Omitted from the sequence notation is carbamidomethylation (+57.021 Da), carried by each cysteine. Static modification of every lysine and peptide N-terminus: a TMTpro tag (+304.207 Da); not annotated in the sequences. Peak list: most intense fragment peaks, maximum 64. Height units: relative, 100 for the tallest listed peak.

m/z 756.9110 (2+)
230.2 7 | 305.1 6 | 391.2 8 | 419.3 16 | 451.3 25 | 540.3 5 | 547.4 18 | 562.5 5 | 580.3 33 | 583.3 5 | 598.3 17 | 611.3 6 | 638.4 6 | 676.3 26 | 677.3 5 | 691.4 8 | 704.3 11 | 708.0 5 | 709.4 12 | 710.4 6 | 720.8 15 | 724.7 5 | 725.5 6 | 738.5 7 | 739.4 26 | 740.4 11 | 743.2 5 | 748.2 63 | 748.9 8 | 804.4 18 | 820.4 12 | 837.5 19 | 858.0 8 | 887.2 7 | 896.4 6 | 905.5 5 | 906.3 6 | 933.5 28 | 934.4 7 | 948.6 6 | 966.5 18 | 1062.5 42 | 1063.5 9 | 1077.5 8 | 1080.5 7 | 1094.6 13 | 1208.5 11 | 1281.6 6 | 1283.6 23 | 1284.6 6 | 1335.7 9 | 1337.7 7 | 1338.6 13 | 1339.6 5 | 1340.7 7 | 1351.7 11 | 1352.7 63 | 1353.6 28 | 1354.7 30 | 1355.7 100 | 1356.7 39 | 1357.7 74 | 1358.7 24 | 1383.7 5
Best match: NQEQEEK, 0.99
Modifications: only the fixed ones | Theoretical neutral mass: 1511.8077 Da | Share of listed intensity explained: 39% | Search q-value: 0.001 | Protein: Kinesin-like protein KIF20B (KIF20B, Q96Q89) | Location: 954-960 | Protein's organism: Homo sapiens | Residues the ladder does not order: none
Identified fragments:
391.2 → a1
419.3 → b1
451.3 → y1
547.4 → b2
562.5 → y2-H2O
580.3 → y2
676.3 → b3
677.3 → b3 iso1
691.4 → y3-H2O
709.4 → y3
710.4 → y3 iso1
748.2 → parent-H2O^2
804.4 → b4
820.4 → y4-NH3
837.5 → y4
905.5 → a5
933.5 → b5
934.4 → b5 iso1
948.6 → y5-H2O
966.5 → y5
1062.5 → b6
1063.5 → b6 iso1
1077.5 → y6-NH3
1094.6 → y6

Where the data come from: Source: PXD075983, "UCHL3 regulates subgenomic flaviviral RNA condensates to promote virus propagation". Species of origin: Homo sapiens. Conditions of this sample: strain: HEK293; material: streptavidin pulldown of cell lysate; extract: biotinylated proteins (BASU proximity labelling, streptavidin enrichment); mixed conditions: ZIKV sfRNA-BoxB or control RNA motif, Zika virus or mock infection. Proteins were proteolysed with trypsin. Instrument and fragmentation method: Q Exactive HF, CID. Fragments were measured at unit resolution, so match them within 0.5 m/z.